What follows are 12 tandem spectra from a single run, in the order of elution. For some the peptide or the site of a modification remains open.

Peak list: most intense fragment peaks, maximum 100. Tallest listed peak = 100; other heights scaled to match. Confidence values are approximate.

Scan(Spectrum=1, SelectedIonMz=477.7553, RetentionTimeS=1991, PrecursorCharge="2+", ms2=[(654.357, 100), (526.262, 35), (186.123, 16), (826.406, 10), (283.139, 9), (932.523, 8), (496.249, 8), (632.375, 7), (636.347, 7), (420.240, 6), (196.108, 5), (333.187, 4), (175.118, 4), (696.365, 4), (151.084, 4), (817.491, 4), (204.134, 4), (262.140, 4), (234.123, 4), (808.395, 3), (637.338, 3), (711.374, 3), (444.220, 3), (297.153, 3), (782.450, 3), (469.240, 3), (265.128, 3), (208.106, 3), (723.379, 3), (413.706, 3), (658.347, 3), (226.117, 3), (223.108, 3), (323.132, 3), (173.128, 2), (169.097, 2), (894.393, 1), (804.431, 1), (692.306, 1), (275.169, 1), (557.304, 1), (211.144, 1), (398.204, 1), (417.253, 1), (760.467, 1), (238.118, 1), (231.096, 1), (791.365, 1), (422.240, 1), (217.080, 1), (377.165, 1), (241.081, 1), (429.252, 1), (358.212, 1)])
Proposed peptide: no peptide assigned
Neutral mass: 953.496 Da

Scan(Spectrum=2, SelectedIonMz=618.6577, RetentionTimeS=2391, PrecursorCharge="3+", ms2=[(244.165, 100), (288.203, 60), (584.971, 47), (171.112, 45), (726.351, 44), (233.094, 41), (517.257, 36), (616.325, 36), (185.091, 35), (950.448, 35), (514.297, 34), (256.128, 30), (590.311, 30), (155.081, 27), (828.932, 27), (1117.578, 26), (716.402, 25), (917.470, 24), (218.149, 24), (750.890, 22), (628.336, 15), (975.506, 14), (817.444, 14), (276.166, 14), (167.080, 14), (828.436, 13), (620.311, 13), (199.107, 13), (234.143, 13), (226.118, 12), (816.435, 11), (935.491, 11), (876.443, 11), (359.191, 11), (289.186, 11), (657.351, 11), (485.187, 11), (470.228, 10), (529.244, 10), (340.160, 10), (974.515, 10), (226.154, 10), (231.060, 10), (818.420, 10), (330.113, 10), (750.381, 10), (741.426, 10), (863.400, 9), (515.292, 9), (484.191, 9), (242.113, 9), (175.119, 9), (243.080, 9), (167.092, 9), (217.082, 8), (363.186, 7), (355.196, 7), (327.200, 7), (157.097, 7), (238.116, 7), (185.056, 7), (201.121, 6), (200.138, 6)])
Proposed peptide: TPGVGEHQLH(+57.02)INPQAAK, 0.25; else TPGVGEHQIH(+57.02)INPQAAK, 0.25; else TPGVGEH(+57.02)QLHINPQAAK, 0.15
Neutral mass: 1852.951 Da
Labelled peaks under the best match: y16^3 at 584.971; a2 at 171.112; y5 at 514.297; b3 at 256.128; y15^2 iso1 at 828.932; y2 at 218.149; y6 at 628.336; y15^2 at 828.436; b2 at 199.107; y8 at 935.491; y3 at 289.186; y11^2 at 657.351; NPQ internal at 340.160; y13^2 at 750.381; y7 at 741.426; b4 at 355.196; a4 at 327.200; b3-H2O at 238.116; y2-NH3 at 201.121; y2-H2O at 200.138

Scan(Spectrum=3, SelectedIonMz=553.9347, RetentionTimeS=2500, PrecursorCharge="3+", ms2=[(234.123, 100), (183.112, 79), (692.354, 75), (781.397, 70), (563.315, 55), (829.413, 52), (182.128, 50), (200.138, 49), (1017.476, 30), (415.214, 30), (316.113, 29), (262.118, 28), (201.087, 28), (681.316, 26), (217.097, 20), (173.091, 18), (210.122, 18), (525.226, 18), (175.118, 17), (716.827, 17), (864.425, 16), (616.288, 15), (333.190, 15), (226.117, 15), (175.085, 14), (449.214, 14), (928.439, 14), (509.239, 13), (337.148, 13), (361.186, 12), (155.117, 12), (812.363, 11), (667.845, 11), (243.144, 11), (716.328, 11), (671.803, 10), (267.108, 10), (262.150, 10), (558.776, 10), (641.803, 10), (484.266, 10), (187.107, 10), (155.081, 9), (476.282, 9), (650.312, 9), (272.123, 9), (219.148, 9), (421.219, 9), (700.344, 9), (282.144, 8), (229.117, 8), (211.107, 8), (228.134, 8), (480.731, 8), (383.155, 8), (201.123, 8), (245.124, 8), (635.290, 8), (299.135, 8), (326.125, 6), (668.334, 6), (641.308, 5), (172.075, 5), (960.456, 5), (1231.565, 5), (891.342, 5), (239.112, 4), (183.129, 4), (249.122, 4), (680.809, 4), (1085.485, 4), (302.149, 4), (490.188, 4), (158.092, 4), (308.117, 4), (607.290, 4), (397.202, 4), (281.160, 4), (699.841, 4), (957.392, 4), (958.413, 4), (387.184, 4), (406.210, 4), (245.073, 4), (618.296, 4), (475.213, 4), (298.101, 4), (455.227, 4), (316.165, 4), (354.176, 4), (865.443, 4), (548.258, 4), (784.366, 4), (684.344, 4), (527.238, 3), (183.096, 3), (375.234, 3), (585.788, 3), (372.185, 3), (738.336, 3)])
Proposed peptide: NFVENKM(+15.99)PE(+14.02)AHWK, 0.55
Neutral mass: 1658.782 Da
Labelled peaks: a2 at 234.123; y6 at 781.397; b2 at 262.118; y2 at 333.190; PE(+14.02)AH internal at 449.214; y7 at 928.439; b3 at 361.186; y11-CH4SO^2 at 667.845; y10^2 at 650.312; PE(+14.02)AHW internal at 635.290; y10-H2O^2 at 641.308; y11^2 at 699.841; y2-NH3 at 316.165; ENK-H2O internal at 354.176; precursor-NH3^3 at 548.258; y5 at 684.344; y9^2 at 585.788; ENK internal at 372.185

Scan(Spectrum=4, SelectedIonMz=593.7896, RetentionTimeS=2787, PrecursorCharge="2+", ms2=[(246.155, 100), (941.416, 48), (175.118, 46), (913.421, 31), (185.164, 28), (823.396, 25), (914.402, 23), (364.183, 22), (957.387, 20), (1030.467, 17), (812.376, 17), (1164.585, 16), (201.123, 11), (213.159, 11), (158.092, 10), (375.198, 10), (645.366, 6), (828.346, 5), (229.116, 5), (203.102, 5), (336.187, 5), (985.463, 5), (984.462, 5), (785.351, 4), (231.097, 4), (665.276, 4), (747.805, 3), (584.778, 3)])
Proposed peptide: VIEYGVEEAR plus a sodium ion in place of a proton (+21.982 Da), site not determined, 0.90
Neutral mass: 1185.565 Da
Labelled peaks: y2 at 246.155; b8 at 941.416; y1 at 175.118; a8 at 913.421; a2 at 185.164; y7 at 823.396; b3 at 364.183; y8-NH3 at 957.387; b7 at 812.376; VE-CO internal at 201.123; b2 at 213.159; y1-NH3 at 158.092; y3 at 375.198; VE internal at 229.116; a3 at 336.187; precursor-H2O^2 at 584.778

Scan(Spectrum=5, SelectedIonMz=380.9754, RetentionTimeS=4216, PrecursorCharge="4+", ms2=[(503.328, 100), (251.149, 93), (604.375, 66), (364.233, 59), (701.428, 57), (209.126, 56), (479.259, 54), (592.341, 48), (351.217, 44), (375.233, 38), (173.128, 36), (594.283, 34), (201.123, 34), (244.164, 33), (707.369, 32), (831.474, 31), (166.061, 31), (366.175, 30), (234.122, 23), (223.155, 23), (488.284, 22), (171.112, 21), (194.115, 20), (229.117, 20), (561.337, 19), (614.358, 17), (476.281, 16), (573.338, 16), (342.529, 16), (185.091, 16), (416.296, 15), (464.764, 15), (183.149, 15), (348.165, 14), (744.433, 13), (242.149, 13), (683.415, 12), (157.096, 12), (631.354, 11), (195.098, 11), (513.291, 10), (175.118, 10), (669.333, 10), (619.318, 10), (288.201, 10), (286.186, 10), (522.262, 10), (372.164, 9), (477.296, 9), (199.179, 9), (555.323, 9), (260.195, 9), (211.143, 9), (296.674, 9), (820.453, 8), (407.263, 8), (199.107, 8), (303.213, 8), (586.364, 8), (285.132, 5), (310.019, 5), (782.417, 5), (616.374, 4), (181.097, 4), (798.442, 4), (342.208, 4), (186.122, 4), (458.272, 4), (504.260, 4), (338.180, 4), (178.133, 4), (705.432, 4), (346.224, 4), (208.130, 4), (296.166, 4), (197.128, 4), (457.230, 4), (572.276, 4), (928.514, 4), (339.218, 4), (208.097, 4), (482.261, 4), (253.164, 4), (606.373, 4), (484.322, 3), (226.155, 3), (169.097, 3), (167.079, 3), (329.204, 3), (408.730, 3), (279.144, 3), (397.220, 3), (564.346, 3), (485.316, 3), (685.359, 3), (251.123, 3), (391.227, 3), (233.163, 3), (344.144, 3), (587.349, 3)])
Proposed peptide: no reliable match
Neutral mass: 1519.872 Da

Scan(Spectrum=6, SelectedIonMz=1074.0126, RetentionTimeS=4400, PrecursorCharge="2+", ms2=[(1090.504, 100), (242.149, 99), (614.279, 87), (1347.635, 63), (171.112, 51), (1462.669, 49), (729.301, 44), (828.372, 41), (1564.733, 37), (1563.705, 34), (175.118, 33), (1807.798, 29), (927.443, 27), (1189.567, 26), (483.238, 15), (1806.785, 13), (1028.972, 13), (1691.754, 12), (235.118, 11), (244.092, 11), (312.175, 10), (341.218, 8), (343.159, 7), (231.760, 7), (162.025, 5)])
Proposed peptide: no reliable match
Neutral mass: 2146.011 Da

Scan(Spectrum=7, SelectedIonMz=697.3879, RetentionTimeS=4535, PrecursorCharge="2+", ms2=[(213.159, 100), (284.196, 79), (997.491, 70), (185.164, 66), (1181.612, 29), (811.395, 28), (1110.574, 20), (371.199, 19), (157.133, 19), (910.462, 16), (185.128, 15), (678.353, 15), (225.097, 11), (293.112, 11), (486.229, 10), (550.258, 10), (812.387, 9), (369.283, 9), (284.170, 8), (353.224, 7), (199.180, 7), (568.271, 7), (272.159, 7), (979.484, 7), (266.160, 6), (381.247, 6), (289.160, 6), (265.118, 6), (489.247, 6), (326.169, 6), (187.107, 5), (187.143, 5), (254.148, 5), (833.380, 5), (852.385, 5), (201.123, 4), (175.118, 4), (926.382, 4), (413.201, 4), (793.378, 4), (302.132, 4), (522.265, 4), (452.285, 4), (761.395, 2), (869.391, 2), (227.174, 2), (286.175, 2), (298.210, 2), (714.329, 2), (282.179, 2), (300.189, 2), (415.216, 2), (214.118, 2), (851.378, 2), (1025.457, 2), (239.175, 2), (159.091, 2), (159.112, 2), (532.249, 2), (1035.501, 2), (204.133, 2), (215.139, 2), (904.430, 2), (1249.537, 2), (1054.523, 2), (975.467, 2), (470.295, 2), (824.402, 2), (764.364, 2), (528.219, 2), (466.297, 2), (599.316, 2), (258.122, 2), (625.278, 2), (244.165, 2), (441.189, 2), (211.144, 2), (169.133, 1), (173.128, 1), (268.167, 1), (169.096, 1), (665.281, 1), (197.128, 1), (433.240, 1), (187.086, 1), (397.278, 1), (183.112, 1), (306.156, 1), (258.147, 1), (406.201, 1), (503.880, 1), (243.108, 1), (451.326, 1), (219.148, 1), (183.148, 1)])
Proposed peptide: no confident match
Neutral mass: 1392.761 Da

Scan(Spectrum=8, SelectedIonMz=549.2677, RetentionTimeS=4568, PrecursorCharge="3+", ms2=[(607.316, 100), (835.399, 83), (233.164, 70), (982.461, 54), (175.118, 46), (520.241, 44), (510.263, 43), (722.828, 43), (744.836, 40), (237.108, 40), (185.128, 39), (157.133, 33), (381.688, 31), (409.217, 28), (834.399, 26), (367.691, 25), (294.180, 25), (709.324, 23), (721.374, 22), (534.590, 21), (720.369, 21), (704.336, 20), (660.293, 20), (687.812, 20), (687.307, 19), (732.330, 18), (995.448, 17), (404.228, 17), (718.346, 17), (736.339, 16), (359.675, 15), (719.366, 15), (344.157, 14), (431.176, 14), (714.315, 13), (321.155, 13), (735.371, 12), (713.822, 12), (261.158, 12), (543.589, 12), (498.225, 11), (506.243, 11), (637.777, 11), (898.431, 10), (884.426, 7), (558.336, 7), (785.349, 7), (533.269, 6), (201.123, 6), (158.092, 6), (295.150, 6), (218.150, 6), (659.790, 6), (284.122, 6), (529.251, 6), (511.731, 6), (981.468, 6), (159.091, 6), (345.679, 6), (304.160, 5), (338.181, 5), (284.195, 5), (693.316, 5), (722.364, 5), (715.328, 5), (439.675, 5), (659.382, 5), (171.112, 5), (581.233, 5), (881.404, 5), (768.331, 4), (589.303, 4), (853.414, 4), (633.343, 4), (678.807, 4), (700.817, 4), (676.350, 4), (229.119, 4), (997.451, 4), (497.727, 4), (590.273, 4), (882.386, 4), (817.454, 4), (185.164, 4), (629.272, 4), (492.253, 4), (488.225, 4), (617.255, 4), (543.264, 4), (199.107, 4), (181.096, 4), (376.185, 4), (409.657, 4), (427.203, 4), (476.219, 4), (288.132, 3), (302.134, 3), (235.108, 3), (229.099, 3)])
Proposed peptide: LDDIHAQLEPYGPR with a sodium ion in place of a proton (+21.982 Da); the site is not settled, 0.40
Neutral mass: 1644.781 Da
Labelled peaks: y1 at 175.118; b9-H2O^2 at 520.241; b12^2 at 687.812; b6 at 687.307; y6 at 718.346; b13^2 at 736.339; y6^2 at 359.675; b6^2 at 344.157; precursor-NH3^3 at 543.589; a2 at 201.123; y1-NH3 at 158.092; b9^2 at 529.251; y5 at 589.303; b12-H2O^2 at 678.807; y12-NH3^2 at 700.817; b2 at 229.119; y4 at 492.253; precursor-H2O^3 at 543.264

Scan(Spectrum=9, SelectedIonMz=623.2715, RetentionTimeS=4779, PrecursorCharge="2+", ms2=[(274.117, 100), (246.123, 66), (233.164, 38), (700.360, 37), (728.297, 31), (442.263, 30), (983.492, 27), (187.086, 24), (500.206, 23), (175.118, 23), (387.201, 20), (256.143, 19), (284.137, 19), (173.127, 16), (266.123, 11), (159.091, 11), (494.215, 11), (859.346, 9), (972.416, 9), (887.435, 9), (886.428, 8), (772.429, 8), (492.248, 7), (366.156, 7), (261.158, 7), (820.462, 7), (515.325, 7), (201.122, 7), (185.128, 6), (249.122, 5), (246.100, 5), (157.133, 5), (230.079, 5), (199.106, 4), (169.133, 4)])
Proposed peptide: SWLMPMHQTD, 0.70
Neutral mass: 1244.528 Da
Labelled peaks: b2 at 274.117; a2 at 246.123; y6 at 728.297; y4 at 500.206; b3 at 387.201; HQ internal at 266.123; W immonium at 159.091; PMHQ internal at 494.215; y7 at 859.346; y8 at 972.416; PMH internal at 366.156

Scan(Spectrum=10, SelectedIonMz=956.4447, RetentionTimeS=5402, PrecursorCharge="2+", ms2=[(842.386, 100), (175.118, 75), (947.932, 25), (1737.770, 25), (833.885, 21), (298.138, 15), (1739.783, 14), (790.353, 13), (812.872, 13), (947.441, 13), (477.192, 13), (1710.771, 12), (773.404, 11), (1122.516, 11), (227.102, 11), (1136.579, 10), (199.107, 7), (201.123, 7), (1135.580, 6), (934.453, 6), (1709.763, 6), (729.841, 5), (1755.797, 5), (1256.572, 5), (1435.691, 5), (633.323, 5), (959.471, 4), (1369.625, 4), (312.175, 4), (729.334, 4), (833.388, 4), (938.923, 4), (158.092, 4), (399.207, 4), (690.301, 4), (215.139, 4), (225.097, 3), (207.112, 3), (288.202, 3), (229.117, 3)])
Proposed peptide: VEPEAIEYGENFISHR and a sodium ion in place of a proton (+21.982 Da), position not fixed by the fragments, 0.90
Neutral mass: 1910.875 Da
Labelled peaks: y14^2 at 842.386; y1 at 175.118; precursor-NH3^2 at 947.932; b15 at 1737.770; b7 at 790.353; precursor-H2O^2 at 947.441; b4 at 477.192; y6 at 773.404; y9 at 1122.516; EP internal at 227.102; EP-CO internal at 199.107; a2 at 201.123; a15 at 1709.763; y12 at 1435.691; y8 at 959.471; y2 at 312.175; y14-H2O^2 at 833.388; y1-NH3 at 158.092; y3 at 399.207; SH internal at 225.097; b2 at 229.117

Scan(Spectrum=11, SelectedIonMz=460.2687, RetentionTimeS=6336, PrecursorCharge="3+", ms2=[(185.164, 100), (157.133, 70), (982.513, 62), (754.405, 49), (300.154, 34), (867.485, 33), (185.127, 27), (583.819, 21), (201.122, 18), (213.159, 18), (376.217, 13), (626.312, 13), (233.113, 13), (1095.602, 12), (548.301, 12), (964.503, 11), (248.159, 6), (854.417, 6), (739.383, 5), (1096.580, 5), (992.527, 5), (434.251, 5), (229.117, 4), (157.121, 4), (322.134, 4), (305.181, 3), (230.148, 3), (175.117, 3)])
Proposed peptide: not identified
Neutral mass: 1377.784 Da

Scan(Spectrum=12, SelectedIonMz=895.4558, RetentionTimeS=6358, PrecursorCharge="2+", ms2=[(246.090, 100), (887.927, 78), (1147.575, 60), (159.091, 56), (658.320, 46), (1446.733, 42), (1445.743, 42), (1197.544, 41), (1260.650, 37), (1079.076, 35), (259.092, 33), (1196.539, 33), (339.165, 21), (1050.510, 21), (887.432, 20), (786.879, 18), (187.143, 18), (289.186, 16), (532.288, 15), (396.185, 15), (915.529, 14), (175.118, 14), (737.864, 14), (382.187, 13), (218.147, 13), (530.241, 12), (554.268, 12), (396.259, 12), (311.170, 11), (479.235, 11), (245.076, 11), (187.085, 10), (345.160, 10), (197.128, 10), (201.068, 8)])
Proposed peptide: MNVGQILETHLGWAAK with a sodium ion in place of a proton (+21.982 Da) (unlocalised), 0.90
Neutral mass: 1788.897 Da
Labelled peaks: b2 at 246.090; y10 at 1147.575; W immonium at 159.091; b12^2 at 658.320; y13 at 1445.743; y11 at 1260.650; b14^2 at 786.879; y3 at 289.186; y5 at 532.288; y2 at 218.147; b5 at 530.241; b3 at 345.160

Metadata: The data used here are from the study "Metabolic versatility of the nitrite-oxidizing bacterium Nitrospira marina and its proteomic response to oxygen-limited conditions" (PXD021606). Derived from Nitrospira marina Nb-295. Experimental condition: strain: Nb-295; material: cells. Digestion of the proteins employed trypsin. The data come from Q Exactive.